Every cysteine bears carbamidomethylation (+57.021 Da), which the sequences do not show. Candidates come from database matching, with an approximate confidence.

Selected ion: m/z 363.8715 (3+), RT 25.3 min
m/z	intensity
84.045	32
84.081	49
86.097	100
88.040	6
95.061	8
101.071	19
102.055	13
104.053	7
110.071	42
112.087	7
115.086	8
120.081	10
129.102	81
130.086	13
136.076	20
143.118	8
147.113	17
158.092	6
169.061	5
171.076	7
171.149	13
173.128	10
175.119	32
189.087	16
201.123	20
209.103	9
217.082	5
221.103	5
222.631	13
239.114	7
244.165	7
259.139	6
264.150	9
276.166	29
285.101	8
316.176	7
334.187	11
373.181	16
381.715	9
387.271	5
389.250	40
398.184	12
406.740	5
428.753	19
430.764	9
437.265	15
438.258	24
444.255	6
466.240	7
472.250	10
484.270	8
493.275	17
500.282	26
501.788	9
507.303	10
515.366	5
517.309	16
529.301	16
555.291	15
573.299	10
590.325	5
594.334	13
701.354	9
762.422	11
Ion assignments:
mz,ion
175.12,y1 +R
276.17,y2 +T
389.25,y3 +L
517.31,y4 +Q
437.27,y7 2+ +RVT
501.79,y8 2+ +E
217.08,b2 +SE
373.18,b3 +R
472.25,b4 +V
573.30,b5 +T
701.35,b6 +Q
158.09,y1-NH3
259.14,y2-NH3
500.28,y4-NH3
428.75,y7-NH3 2+
493.28,y8-NH3 2+
555.29,b5-H2O
189.09,a2
444.26,a4
84.05,immonium E-H2O
86.10,immonium L/I
101.07,immonium Q
102.06,immonium E
112.09,immonium R-NH3
Best candidate: SERVTQLTR
Conf.: 99%
Modifications: none
Chemical formula: C44H80N16O16
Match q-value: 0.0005
From protein: Collagen alpha-3(VI) chain (COL6A3, P12111)
Location: 1202-1210
Precursor neutral mass: 1088.593 Da
Specificity: one end was not made by the enzyme
Residues the ladder does not order: none

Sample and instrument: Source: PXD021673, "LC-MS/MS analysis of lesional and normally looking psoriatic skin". The specimen is from Homo sapiens. Sample details: material: healthy skin; clinical group: healthy volunteer. Cleaved with trypsin. Fragmentation by HCD; spectra measured on Q Exactive.